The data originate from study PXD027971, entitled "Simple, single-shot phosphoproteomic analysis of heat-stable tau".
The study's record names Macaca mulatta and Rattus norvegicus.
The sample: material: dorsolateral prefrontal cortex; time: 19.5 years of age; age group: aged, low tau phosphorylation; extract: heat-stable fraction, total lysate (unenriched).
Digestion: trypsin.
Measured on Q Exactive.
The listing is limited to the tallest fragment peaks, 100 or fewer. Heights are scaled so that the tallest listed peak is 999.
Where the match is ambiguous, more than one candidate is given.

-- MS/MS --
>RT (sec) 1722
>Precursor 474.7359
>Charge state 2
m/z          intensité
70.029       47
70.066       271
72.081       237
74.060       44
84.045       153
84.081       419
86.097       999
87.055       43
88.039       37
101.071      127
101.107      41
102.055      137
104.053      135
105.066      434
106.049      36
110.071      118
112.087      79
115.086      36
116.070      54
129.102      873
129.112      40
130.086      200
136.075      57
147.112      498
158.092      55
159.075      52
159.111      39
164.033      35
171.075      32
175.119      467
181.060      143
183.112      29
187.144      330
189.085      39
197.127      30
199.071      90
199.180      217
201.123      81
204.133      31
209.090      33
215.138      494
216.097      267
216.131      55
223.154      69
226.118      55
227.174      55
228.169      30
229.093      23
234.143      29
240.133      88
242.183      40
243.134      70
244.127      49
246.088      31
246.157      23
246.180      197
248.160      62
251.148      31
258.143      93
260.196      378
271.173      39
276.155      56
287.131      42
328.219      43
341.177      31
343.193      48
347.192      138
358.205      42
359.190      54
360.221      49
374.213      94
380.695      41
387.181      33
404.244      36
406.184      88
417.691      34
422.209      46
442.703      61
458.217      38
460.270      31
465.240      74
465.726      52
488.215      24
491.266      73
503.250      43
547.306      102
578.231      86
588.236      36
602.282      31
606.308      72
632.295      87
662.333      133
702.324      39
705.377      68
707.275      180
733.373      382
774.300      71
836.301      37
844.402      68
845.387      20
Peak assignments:
m/z 147.112: y1 +K
m/z 276.155: y2 +E
m/z 347.192: y3 +A
m/z 460.270: y4 +I
m/z 547.306: y5 +S
m/z 662.333: y6 +D
m/z 733.373: y7 +A
m/z 216.097: b2 +SQ
m/z 287.131: b3 +A
m/z 602.282: b6 +DSI
m/z 129.102: y1-H2O
m/z 130.086: y1-NH3
m/z 258.143: y2-H2O
m/z 844.402: y8-NH3
m/z 422.209: y8-H2O^2
m/z 199.071: b2-NH3
m/z 465.726: prec-H2O^2
m/z 84.045: E-H2O immonium
m/z 84.081: K-NH3 immonium
m/z 86.097: L/I immonium
m/z 88.039: D immonium
m/z 101.071: Q immonium
m/z 101.107: K immonium
m/z 102.055: E immonium
Candidate sequences:
1. SQADSIAEK (0.99)
Monoisotopic mass: 947.4560 Da; Precursor mass error: +1.3 ppm; Intensity explained: 43%; Bonds covered: 7 of 8; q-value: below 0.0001; Stretches of unproven order: S1-Q2